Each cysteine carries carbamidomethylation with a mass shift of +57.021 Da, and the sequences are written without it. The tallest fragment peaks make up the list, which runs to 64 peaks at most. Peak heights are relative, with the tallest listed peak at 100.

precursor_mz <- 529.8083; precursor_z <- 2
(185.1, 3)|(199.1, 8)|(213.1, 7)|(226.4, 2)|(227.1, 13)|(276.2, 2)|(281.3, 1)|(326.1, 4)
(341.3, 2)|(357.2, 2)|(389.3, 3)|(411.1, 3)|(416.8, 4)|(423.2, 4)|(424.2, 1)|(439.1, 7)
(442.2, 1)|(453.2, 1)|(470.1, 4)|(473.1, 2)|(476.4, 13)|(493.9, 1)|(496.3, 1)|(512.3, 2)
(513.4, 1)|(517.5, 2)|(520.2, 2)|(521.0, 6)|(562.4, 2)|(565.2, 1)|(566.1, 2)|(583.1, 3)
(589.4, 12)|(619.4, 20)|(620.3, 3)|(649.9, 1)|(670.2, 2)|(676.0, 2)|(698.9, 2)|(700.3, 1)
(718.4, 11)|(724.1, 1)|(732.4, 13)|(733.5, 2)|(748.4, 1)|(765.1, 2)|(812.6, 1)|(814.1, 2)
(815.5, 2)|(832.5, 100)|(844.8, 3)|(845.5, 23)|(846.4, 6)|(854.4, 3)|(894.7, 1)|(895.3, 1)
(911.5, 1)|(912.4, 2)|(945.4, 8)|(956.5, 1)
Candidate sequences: {"ILNEISLEK": "99%"}
Modifications: none | Calculated mass: 1057.6019 Da | Backbone bonds with an ion: 8 of 8 | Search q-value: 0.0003 | Neutral mass: 1057.602 Da | Residues the ladder does not order: none
Peaks accounted for: y7 at 832.5 | y4 at 476.4 | b2 at 227.1 | y5 at 589.4 | y6 at 718.4 | y8 at 945.4 | a2 at 199.1 | prec-H2O²⁺ at 521.0 | b4 at 470.1 | y7²⁺ at 416.8 | b5 at 583.1 | y3 at 389.3 | b3 at 341.3 | b8 at 912.4 | y7-NH3 at 815.5 | y2 at 276.2

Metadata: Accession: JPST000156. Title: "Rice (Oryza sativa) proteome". The sample was sourced from Oryza sativa. Experimental condition: material: undifferentiated cultured cells; extract: tryptic digest. The proteins had been digested by trypsin. The data come from LTQ Orbitrap. Fragment m/z values are accurate only to about 0.5.